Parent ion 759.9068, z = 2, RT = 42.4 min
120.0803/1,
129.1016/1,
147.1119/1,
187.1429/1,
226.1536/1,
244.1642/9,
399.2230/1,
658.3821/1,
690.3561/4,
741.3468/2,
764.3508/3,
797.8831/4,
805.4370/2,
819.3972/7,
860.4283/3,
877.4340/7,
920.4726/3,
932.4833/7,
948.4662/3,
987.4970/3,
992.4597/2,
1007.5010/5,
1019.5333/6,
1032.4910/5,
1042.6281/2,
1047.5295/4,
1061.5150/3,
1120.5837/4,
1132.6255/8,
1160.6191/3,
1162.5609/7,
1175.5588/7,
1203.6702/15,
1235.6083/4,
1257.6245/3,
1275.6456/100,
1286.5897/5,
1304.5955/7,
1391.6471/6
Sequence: no confident match
Precursor neutral mass: 1517.799 Da

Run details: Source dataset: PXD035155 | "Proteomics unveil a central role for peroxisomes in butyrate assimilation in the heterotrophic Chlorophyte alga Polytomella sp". Biological source: Polytomella sp. SAG 198.80. The sample: strain: SAG 198.80; material: cells; medium: HAP medium with acetate (1 gC/L); time: exponential growth phase. Digestion: trypsin. The instrument was Q Exactive HF.